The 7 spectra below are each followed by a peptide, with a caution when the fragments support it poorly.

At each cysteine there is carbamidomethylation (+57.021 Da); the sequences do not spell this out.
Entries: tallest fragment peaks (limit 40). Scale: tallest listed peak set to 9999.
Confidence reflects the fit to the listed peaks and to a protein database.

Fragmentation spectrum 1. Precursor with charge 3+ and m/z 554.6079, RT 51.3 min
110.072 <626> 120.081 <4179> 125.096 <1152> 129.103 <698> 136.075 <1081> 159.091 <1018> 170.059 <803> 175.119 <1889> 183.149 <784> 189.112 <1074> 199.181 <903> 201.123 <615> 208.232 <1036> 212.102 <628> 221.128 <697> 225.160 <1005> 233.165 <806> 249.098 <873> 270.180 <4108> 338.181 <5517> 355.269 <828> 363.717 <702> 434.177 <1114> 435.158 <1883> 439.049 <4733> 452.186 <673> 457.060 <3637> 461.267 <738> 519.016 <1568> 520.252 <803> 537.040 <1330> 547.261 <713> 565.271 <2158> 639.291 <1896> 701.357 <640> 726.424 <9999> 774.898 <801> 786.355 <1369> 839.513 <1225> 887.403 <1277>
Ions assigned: 175.119 = y1 | 338.181 = y2 | 639.291 = y4 | 786.355 = y5 | 887.403 = y6 | 452.186 = b4 | 565.271 = b5 | 249.098 = b2-NH3 | 434.177 = b4-H2O | 435.158 = b4-NH3 | 547.261 = b5-H2O | 110.072 = immonium H | 120.081 = immonium F | 136.075 = immonium Y | 159.091 = immonium W
Hits: {"QHADIPLTFWDYR": "confident"}
Mods: none; Explained intensity: 39%; Precursor neutral mass: 1660.802 Da; Residues the ladder does not order: Q1-D4, P6-L7, W10-D11

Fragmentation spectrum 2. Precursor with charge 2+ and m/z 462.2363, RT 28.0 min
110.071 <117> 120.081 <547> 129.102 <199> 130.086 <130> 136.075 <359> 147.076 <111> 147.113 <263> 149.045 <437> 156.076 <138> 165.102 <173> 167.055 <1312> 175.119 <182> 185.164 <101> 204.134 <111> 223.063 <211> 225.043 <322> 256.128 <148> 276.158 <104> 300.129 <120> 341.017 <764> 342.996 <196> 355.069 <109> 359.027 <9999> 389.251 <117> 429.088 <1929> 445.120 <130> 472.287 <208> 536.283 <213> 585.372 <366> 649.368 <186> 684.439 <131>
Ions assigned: 147.113 = y1 | 204.134 = y2 | 129.102 = y1-H2O | 130.086 = y1-NH3 | 120.081 = immonium F
Hits: {"FCLVAEGK": "tentative"}
Precursor neutral mass: 922.458 Da

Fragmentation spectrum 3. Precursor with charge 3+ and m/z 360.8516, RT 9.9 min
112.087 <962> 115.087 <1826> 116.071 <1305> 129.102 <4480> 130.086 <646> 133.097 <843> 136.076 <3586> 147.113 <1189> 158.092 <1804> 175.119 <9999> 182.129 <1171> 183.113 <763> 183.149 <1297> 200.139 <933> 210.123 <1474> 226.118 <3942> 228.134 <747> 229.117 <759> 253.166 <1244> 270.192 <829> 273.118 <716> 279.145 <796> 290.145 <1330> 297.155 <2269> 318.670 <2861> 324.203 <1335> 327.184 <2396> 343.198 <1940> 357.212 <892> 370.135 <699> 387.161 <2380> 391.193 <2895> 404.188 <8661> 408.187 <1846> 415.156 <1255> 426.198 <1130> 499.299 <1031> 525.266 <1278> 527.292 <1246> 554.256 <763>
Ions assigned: 175.119 = y1 | 391.193 = y3 | 554.256 = y4 | 270.192 = b2 | 527.292 = b4 | 158.092 = y1-NH3 | 253.166 = b2-NH3 | 499.299 = a4 | 112.087 = immonium R-NH3 | 136.076 = immonium Y
Hits: {"LRQEYSER": "leaning"}
Precursor neutral mass: 1079.533 Da

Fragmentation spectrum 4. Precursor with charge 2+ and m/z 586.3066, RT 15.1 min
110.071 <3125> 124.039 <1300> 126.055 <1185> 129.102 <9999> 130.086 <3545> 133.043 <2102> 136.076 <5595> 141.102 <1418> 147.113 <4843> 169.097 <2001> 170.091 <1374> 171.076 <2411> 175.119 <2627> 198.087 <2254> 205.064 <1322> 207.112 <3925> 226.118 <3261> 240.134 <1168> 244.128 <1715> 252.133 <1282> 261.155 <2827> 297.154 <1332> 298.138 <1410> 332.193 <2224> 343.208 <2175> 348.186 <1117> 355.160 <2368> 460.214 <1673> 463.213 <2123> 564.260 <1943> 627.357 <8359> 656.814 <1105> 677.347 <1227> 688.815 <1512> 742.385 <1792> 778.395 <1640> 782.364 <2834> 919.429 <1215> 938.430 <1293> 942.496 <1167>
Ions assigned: 175.119 = y1 | 627.357 = y5 | 742.385 = y6 | 942.496 = y8
Hits: {"QTTVDPVQQR": "leaning"}
Precursor neutral mass: 1170.599 Da

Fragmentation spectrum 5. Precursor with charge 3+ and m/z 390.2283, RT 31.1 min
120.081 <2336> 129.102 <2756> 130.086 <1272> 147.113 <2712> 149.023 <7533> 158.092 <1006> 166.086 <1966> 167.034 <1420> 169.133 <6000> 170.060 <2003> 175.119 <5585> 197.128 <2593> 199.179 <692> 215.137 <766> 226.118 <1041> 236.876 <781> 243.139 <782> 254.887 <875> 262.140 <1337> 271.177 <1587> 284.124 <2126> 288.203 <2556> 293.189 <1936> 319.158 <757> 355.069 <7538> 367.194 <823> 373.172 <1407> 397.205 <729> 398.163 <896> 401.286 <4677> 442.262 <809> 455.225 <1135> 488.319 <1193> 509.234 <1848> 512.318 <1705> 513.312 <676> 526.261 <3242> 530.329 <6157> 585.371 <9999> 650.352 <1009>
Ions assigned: 175.119 = y1 | 288.203 = y2 | 401.286 = y3 | 530.329 = y4 | 455.225 = b4 | 526.261 = b5 | 158.092 = y1-NH3 | 271.177 = y2-NH3 | 512.318 = y4-H2O | 226.118 = b2-NH3 | 509.234 = b5-NH3 | 284.124 = internal-PDA | 397.205 = internal-PDAL | 398.163 = internal-NPDA
Hits: {"KNPDALELIR": "confident"}
Mods: none; Explained intensity: 36%; Precursor neutral mass: 1167.663 Da; Residues the ladder does not order: K1-D4

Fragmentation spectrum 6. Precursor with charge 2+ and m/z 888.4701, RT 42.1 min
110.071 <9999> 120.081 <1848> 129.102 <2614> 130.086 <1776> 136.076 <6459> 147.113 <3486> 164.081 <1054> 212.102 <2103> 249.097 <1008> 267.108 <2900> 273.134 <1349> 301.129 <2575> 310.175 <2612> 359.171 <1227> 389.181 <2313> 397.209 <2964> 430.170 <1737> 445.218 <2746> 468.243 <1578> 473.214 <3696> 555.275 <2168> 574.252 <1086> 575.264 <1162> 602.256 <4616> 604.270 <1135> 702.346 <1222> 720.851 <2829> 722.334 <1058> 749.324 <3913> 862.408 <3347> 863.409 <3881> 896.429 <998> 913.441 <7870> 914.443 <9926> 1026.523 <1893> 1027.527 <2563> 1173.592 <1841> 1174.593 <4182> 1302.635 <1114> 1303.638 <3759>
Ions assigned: none made
Hits: no reliable match
Precursor neutral mass: 1774.926 Da

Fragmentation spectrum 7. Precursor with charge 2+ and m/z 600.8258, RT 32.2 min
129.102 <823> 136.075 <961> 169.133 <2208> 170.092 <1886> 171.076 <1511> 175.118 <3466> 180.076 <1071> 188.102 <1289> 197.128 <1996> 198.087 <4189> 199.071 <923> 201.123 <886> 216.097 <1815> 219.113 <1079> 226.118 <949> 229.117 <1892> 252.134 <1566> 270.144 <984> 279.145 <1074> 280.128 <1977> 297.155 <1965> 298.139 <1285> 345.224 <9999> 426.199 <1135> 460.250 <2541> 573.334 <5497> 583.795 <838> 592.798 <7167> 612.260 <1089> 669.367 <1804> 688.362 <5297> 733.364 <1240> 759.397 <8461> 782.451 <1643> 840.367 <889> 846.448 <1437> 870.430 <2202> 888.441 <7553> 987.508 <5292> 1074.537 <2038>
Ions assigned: 175.118 = y1 | 733.364 = y6 | 846.448 = y7 | 782.451 = b8 | 669.367 = y6-CH4SO
Hits: {"GTPVINISPM(+15.99)R": "tentative"}
Precursor neutral mass: 1199.637 Da

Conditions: Protein digestion was performed with trypsin. Spectra were recorded on Q Exactive using HCD fragmentation.